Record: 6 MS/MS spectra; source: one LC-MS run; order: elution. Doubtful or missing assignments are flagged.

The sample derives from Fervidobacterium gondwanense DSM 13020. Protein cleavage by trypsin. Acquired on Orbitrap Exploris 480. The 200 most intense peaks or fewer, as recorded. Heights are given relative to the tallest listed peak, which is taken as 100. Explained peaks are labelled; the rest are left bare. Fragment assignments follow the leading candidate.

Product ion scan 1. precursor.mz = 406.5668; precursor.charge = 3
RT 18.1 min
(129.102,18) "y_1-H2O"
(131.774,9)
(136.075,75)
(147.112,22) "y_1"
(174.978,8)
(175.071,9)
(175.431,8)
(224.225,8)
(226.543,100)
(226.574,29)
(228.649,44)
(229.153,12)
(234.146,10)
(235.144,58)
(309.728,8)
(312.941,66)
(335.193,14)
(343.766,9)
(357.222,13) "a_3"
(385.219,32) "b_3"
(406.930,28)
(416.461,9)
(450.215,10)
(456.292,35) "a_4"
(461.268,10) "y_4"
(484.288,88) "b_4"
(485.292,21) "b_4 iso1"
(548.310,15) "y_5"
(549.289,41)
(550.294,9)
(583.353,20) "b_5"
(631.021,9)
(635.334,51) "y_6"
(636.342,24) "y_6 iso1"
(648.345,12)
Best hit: VREVVSSSNIK [99%]

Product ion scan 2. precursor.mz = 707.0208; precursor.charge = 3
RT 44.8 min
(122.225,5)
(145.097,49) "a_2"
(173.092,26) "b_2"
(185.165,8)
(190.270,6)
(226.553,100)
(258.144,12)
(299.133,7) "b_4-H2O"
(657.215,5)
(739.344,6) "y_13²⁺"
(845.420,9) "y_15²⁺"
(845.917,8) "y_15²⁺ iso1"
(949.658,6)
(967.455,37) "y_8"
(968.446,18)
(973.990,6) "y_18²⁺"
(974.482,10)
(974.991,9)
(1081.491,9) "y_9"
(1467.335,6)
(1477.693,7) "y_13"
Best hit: TASGIVITASHNPPEYNGYK [90%]

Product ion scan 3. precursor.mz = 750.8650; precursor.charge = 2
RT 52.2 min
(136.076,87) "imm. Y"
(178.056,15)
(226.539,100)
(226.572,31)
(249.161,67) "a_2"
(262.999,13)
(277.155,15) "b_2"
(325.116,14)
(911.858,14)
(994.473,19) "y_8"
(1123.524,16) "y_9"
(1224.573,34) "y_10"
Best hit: YLTENYQEALEK [90%]

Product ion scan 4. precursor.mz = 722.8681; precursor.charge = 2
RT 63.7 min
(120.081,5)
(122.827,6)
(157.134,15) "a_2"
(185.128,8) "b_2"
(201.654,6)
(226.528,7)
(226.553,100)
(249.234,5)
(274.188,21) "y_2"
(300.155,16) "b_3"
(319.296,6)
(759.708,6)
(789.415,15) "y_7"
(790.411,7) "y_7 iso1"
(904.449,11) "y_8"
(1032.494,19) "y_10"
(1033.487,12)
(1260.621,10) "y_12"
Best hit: AIDLGADGIETDVR [90%]

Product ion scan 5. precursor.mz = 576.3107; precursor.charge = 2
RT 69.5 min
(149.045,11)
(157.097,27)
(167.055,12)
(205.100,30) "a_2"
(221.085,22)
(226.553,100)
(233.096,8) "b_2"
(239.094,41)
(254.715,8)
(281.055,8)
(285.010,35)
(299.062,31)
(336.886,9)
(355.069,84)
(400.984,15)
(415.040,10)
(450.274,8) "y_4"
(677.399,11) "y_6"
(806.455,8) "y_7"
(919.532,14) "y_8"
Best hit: TMLENIGFVK [90%]

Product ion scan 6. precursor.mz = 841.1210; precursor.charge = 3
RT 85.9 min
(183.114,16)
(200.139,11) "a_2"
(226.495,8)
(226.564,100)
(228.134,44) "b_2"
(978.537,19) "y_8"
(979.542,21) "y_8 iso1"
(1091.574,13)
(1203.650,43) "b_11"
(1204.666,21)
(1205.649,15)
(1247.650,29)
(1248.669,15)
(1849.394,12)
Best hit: LNLDADVVIIHDPQPAYVPLYR [60%]; or other [40%]